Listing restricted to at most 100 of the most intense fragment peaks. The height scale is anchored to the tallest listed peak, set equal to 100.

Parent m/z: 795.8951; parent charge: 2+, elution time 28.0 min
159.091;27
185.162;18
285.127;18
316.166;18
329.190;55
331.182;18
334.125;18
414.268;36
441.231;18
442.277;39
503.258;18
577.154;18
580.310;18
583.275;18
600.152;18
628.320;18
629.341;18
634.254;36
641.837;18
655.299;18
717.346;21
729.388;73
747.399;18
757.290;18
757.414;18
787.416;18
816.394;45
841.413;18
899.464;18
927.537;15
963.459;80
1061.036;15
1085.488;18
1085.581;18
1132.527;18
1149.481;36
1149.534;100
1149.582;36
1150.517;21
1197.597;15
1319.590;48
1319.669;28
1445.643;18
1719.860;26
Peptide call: GTLGIWM[Oxidation]SPEDLQK (90%)
PTMs: oxidation on M7
Chemical formula: C70H111N17O23S
Precursor error: -0.2 ppm
Intensity explained: 45%
Cleavages seen: 6 of 13
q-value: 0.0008
Observed mass: 1589.776 Da
Residues the ladder does not order: G1-L3, P9-K14
Explained peaks:
159.091	imm W
329.190	b4
442.277	b5
583.275	PEDLQ internal
628.320	b6
729.388	y6
787.416	p-NH3++
816.394	y7
899.464	y8-CH4SO
963.459	y8
1132.527	y9-NH3
1149.534	y9
1319.669	y11

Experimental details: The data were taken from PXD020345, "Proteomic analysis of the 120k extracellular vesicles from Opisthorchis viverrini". Sample species: Opisthorchis viverrini. The study characterises the proteome of purified 120k extracellular vesicles secreted by adult Opisthorchis viverrini liver flukes. The vesicles were split by sequential extraction into surface peptides released by trypsin shaving, intravesicular cargo proteins and membrane proteins. Cargo and membrane proteins were each run on a gel and cut into five slices. Recorded for this sample: material: 120k extracellular vesicles from adult worm excretory/secretory products; medium: RPMI 1640 with 1% glucose; extract: intravesicular cargo proteins (sonication release); fraction: gel slice 5. Digestion: trypsin. The data come from TripleTOF 6600.